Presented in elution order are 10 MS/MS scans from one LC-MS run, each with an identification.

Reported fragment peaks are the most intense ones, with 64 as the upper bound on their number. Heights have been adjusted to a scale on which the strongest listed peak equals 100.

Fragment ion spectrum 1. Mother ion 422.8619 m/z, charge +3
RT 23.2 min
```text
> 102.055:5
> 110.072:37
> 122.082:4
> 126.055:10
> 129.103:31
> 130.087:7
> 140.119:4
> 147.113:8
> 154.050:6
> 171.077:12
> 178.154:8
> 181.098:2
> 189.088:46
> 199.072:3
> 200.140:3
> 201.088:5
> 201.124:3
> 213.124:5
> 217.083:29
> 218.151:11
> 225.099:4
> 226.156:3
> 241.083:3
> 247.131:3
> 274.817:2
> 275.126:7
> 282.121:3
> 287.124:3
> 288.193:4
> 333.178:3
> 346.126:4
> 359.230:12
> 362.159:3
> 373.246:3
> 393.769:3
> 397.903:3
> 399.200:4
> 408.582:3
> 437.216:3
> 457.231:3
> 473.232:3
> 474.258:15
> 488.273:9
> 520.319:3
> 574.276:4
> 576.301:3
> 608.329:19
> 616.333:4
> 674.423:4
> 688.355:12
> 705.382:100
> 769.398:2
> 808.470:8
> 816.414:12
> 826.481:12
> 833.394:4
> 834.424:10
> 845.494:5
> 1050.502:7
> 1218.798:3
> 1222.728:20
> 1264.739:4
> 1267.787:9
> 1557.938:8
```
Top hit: SESEEPPRHQA
Probability: 90%
Not ruled out: none found
Mods: none
Formula: C51H79N17O21
Calculated mass: 1265.5636 Da
Matched intensity: 51%
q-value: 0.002
Precursor neutral mass: 1265.564 Da
Fragment assignments: y6 at 705.382 | a2 at 189.088 | H immonium at 110.072 | b2 at 217.083 | y5 at 608.329 | y7-H2O at 816.414 | y6-NH3 at 688.355 | y7 at 834.424 | int(PPRH) at 488.273 | y9 at 1050.502 | y2-NH3 at 201.088 | E immonium at 102.055 | int(ESE) at 346.126 | int(PPRHQ) at 616.333 | b2-H2O at 199.072 | y8-H2O(2+) at 473.232

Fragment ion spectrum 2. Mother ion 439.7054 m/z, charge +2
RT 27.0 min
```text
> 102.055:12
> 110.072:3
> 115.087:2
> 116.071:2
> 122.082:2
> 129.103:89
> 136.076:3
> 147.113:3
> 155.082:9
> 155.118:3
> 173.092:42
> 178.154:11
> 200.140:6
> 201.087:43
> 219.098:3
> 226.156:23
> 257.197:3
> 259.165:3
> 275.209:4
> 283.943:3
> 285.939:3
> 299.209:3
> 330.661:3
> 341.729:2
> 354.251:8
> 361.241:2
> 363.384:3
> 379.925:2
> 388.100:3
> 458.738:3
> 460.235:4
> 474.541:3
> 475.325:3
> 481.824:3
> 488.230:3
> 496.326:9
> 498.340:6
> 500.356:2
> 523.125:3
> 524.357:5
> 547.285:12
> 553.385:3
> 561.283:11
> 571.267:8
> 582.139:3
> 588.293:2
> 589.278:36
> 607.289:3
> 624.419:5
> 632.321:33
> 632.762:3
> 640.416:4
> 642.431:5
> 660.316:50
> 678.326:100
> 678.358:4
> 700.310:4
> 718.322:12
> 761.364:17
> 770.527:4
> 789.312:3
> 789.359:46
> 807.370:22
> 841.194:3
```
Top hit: AEMRTAEA
Probability: 99%
Not ruled out: none found
Mods: none
Formula: C34H59N11O14S
Calculated mass: 877.3964 Da
Matched intensity: 61%
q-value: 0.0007
Precursor neutral mass: 877.396 Da
Fragment assignments: y6 at 678.326 | b6 at 660.316 | b7 at 789.359 | b2 at 201.087 | a2 at 173.092 | b5 at 589.278 | a6 at 632.321 | y7 at 807.370 | a7 at 761.364 | E immonium at 102.055 | y5 at 547.285 | a5 at 561.283 | b5-H2O at 571.267 | a4 at 460.235 | b4 at 488.230 | y2 at 219.098 | b6(2+) at 330.661

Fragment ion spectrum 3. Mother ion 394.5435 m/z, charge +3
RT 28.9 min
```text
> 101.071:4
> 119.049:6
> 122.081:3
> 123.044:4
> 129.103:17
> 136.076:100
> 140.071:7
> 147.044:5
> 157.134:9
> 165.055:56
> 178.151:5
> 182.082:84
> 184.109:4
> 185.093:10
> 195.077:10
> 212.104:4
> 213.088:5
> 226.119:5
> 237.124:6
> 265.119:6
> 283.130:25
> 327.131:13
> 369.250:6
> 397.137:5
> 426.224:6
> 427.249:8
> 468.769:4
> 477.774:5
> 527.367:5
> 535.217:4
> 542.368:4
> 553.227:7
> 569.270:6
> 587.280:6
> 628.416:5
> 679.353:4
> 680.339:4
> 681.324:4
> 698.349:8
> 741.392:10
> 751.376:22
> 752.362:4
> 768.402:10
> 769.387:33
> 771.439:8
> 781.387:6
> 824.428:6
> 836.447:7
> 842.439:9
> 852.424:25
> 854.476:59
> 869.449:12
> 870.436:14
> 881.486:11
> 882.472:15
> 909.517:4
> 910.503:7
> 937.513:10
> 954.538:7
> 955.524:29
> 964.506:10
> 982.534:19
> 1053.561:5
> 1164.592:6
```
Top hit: QTDNKKAITY
Probability: 90%
Not ruled out: none found
Mods: none
Formula: C51H84N14O18
Calculated mass: 1180.6088 Da
Matched intensity: 43%
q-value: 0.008
Precursor neutral mass: 1180.609 Da
Fragment assignments: Y immonium at 136.076 | y1 at 182.082 | b7-NH3 at 769.387 | y2 at 283.130 | b9-H2O at 982.534 | b8-NH3 at 882.472 | b3-H2O at 327.131 | b8-H2O at 881.486 | b7-H2O at 768.402 | b6-NH3 at 698.349 | b5-H2O at 569.270 | y2-H2O at 265.119 | b5 at 587.280 | b2-NH3 at 213.088 | y9 at 1053.561 | a1 at 101.071 | b2-H2O at 212.104

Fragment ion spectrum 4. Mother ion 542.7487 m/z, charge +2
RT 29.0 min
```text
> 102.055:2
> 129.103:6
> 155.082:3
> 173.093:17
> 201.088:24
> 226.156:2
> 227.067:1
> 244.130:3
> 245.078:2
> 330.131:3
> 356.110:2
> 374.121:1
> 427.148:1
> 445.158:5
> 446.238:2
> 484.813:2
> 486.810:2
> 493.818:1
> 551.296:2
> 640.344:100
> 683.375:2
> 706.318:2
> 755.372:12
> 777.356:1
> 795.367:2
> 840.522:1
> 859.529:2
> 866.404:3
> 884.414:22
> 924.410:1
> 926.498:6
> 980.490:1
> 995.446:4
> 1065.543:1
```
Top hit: AEEDPPREAA
Probability: 99%
Not ruled out: none found
Mods: none
Formula: C44H69N13O19
Calculated mass: 1083.4833 Da
Matched intensity: 86%
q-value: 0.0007
Precursor neutral mass: 1083.483 Da
Fragment assignments: y6 at 640.344 | b2 at 201.088 | y8 at 884.414 | a2 at 173.093 | y7 at 755.372 | b4 at 445.158 | b9 at 995.446 | b3 at 330.131 | y8-H2O at 866.404 | int(PPREA) at 551.296 | int(ED) at 245.078 | E immonium at 102.055 | int(EED-H2O) at 356.110 | y4 at 446.238 | b7 at 795.367 | int(EED) at 374.121 | b8 at 924.410 | b4-H2O at 427.148 | b7-H2O at 777.356 | int(ED-H2O) at 227.067

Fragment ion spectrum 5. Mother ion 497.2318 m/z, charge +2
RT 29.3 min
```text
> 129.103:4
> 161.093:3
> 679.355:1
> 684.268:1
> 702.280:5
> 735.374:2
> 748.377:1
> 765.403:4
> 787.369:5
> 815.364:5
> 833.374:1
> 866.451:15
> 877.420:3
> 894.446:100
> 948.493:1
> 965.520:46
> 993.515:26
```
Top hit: EEEM(+15.99)KGIAA
Probability: 90%
Not ruled out: none found
Mods: oxidation on M4
Formula: C40H68N10O17S
Calculated mass: 992.4485 Da
Matched intensity: 7%
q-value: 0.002
Precursor neutral mass: 992.449 Da
Fragment assignments: b6-H2O at 702.280 | b7-H2O at 815.364 | y2 at 161.093 | y7 at 735.374 | b7 at 833.374

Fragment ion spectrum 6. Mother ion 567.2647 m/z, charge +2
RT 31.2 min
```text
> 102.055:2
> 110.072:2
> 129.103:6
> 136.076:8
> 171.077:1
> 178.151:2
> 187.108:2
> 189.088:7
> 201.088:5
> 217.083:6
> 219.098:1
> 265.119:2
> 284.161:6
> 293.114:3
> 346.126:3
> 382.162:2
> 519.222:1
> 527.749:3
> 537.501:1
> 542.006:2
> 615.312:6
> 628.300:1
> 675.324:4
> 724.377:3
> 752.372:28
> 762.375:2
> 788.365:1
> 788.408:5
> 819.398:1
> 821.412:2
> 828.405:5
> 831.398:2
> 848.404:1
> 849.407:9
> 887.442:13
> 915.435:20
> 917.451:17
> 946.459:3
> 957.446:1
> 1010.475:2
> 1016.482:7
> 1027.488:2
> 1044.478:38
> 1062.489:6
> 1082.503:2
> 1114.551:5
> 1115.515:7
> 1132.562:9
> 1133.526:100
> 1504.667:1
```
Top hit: SEELRHYEA
Probability: 99%
Not ruled out: none found
Mods: none
Formula: C48H72N14O18
Calculated mass: 1132.5149 Da
Matched intensity: 77%
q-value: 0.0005
Precursor neutral mass: 1132.515 Da
Fragment assignments: prec at 1133.526 | b8 at 1044.478 | b6 at 752.372 | b7 at 915.435 | y7 at 917.451 | a7 at 887.442 | Y immonium at 136.076 | a8 at 1016.482 | a2 at 189.088 | b2 at 217.083 | b5 at 615.312 | y6 at 788.408 | y2-H2O at 201.088 | y5 at 675.324 | int(YE) at 293.114 | a6 at 724.377 | b3 at 346.126 | y3 at 382.162 | int(YE-CO) at 265.119 | E immonium at 102.055 | H immonium at 110.072 | y4 at 519.222 | y2 at 219.098

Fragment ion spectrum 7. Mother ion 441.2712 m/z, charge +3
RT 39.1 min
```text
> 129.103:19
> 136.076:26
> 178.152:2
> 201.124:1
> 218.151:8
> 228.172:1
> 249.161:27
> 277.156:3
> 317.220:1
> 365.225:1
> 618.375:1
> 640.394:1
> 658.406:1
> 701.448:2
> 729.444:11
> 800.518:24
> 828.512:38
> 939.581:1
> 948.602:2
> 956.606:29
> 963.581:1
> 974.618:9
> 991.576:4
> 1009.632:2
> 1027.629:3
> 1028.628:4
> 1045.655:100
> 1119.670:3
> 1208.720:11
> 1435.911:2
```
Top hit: LYPLRKYAVKA
Probability: 99%
Not ruled out: none found
Mods: none
Formula: C64H104N16O14
Calculated mass: 1320.7918 Da
Matched intensity: 58%
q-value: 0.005
Precursor neutral mass: 1320.792 Da
Fragment assignments: y9 at 1045.655 | a2 at 249.161 | Y immonium at 136.076 | y10 at 1208.720 | int(PLRKYA) at 729.444 | y2 at 218.151 | y9-NH3 at 1028.628 | b2 at 277.156 | y8 at 948.602 | y2-NH3 at 201.124 | y3 at 317.220 | int(VK) at 228.172 | int(PLRKY) at 658.406

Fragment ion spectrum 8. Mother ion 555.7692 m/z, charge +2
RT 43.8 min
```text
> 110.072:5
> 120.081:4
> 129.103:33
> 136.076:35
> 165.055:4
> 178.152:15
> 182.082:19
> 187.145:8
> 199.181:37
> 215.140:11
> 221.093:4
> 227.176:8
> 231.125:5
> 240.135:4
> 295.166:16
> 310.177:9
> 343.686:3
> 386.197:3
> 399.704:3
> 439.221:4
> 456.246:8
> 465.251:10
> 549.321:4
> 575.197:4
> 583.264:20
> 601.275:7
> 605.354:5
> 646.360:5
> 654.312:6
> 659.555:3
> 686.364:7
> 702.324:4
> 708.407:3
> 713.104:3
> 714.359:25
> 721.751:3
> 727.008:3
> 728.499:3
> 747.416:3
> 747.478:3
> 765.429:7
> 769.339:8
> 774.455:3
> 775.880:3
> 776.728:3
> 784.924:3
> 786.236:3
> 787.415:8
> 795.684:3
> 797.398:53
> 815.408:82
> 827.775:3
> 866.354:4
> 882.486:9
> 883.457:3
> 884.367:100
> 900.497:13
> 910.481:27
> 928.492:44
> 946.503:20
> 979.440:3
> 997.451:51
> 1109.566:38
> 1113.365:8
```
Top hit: ILDDNTEKY
Probability: 99%
Not ruled out: none found
Mods: none
Formula: C48H75N11O19
Calculated mass: 1109.5241 Da
Matched intensity: 33%
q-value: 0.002
Precursor neutral mass: 1109.524 Da
Fragment assignments: y7 at 884.367 | y8 at 997.451 | a2 at 199.181 | Y immonium at 136.076 | y1 at 182.082 | y2 at 310.177 | y6 at 769.339 | b2 at 227.176 | y5 at 654.312 | y7-H2O at 866.354 | y3 at 439.221 | y8-H2O at 979.440
Likely also present: YGDKHITLY (2+, m/z 555.28): b2 at 221.093 | y2 at 295.166 | b5 at 601.275 | y5 at 646.360 | b6 at 714.359 | y6 at 774.455 | b7 at 815.408 | b8 at 928.492 | y8 at 946.503

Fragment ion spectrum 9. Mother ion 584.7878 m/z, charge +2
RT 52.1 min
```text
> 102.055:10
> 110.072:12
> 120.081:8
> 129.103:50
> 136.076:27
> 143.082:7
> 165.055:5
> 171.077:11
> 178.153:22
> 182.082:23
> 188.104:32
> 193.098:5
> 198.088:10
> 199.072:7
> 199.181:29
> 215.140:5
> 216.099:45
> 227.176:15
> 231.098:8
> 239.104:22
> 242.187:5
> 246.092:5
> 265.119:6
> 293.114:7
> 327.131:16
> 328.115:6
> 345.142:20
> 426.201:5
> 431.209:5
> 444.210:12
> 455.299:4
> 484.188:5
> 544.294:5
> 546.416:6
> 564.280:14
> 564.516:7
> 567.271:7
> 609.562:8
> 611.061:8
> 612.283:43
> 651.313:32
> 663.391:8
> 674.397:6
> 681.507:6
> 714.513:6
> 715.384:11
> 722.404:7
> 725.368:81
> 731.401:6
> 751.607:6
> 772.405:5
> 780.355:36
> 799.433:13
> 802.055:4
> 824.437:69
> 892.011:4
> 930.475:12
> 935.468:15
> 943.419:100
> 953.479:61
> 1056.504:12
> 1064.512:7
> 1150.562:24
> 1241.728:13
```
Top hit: NTEVLKNMGY
Probability: 99%
Not ruled out: none found
Mods: none
Formula: C50H81N13O17S
Calculated mass: 1167.5594 Da
Matched intensity: 51%
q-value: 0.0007
Precursor neutral mass: 1167.561 Da
Fragment assignments: y6 at 725.368 | y7 at 824.437 | y8 at 953.479 | b2 at 216.099 | y5 at 612.283 | a2 at 188.104 | Y immonium at 136.076 | y1 at 182.082 | y2 at 239.104 | b3 at 345.142 | b3-H2O at 327.131 | y8-H2O at 935.468 | b7 at 799.433 | b4 at 444.210 | b8 at 930.475 | E immonium at 102.055 | b2-H2O at 198.088 | int(TE) at 231.098 | b2-NH3 at 199.072 | b3-NH3 at 328.115 | int(NM) at 246.092 | int(LK) at 242.187 | y4 at 484.188 | int(KNMG) at 431.209 | b4-H2O at 426.201 | int(VLKN) at 455.299
Likely also present: LLYESPERY (2+, m/z 585.30): b2 at 227.176 | y4 at 564.280 | y5 at 651.313 | y6 at 780.355 | y7 at 943.419 | y8 at 1056.504

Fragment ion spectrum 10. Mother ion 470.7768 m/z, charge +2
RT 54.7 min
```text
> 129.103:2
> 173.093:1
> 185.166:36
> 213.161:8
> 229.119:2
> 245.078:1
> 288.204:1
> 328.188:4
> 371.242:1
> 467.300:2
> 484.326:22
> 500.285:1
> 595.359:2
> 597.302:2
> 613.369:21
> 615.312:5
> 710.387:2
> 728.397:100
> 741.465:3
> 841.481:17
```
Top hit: VIDEPVRL
Probability: 98%
Not ruled out: none found
Mods: none
Formula: C42H73N11O13
Calculated mass: 939.5389 Da
Matched intensity: 94%
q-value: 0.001
Precursor neutral mass: 939.539 Da
Fragment assignments: y6 at 728.397 | a2 at 185.166 | y4 at 484.326 | y5 at 613.369 | y7 at 841.481 | b2 at 213.161 | b3 at 328.188 | y4-NH3 at 467.300 | y5-H2O at 595.359 | y6-H2O at 710.387 | int(ID) at 229.119 | int(DE) at 245.078 | y2 at 288.204

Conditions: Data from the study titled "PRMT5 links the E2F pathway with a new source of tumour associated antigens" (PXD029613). The sample is from Homo sapiens. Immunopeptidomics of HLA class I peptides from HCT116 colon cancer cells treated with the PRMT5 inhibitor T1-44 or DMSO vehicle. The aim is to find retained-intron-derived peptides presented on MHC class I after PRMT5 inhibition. The sample: strain: HCT116; material: colon cancer cells. Sample preparation did not include digestion with a protease. Source instrument: Orbitrap Fusion Lumos.